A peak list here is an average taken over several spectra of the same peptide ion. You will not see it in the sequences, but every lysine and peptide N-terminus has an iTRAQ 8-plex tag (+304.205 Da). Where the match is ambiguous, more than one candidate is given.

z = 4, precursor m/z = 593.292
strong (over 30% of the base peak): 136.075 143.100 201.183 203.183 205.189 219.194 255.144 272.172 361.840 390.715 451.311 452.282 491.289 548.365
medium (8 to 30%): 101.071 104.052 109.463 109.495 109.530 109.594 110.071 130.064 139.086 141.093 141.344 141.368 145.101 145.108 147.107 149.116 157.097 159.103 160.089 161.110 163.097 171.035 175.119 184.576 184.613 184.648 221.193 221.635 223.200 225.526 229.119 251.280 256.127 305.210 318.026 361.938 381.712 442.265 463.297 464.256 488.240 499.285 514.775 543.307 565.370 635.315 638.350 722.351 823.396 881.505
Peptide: HTPGTFTNQMQTSFSEPR (90%)
Modified residues: only the fixed ones; Calculated monoisotopic mass: 2369.1377 Da; Backbone bonds with an ion: 8 of 17
Peak annotations:
101.071: Q immonium
104.052: M immonium
110.071: H immonium
175.119: y1
221.635: b1²⁺
255.144: y2-NH3
256.127: internal TPG
272.172: y2
305.210: whole tag
390.715: b5-H2O²⁺
442.265: b1
464.256: b6-H2O²⁺
488.240: y4
514.775: b7-H2O²⁺
543.307: b2
635.315: y5
722.351: y6
823.396: y7

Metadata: The sample was taken from Arabidopsis thaliana. Dissociation method: HCD.